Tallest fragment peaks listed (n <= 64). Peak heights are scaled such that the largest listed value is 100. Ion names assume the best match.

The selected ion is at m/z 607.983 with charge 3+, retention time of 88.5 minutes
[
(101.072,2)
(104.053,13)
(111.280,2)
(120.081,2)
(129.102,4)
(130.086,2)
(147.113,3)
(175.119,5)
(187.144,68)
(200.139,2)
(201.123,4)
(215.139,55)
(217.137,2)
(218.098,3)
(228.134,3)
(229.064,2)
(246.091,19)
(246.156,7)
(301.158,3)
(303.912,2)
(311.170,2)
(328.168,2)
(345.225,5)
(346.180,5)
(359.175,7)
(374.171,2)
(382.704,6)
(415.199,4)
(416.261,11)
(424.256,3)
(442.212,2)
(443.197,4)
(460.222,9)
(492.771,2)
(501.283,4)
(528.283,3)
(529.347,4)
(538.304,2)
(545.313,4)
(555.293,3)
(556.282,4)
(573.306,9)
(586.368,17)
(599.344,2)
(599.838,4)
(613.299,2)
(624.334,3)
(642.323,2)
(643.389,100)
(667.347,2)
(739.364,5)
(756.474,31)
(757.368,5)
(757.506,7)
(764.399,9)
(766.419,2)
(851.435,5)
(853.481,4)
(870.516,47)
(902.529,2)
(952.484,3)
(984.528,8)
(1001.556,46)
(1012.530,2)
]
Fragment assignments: 147.11 (y1+ +K) | 538.30 (y4+ +FMI) | 667.35 (y5+ +E) | 764.40 (y6+ +P) | 382.70 (y6++) | 851.44 (y7+ +S) | 952.48 (y8+ +T) | 757.37 (b7+) | 129.10 (y1-H2O+) | 130.09 (y1-NH3+) | 624.33 (b6-H2O+) | 739.36 (b7-H2O+) | 104.05 (imm. M) | 120.08 (imm. F)
Leading candidate: EGVKDIDITSPEFMIK
Conf.: highly likely
Could also be: -
Calculated mass: 1820.9230 Da
Intensity explained: 11%
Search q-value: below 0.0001
Species: Mus musculus
Probably mixed in: TLMNLGGLAVAR (2+, m/z 608.35): 175.12 (y1+) | 215.14 (b2+) | 246.16 (y2+) | 345.23 (y3+) | 346.18 (b3+) | 416.26 (y4+) | 460.22 (b4+) | 529.35 (y5+) | 573.31 (b5+) | 586.37 (y6+) | 643.39 (y7+) | 756.47 (y8+) | 870.52 (y9+) | 1001.56 (y10+)

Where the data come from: The sample originates from Mus musculus. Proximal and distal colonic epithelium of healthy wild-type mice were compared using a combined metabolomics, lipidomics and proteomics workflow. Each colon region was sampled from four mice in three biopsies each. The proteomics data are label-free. Sample details: genotype: wild type; health: healthy. Protein cleavage by trypsin. How were the spectra acquired? On Q Exactive HF-X, using HCD.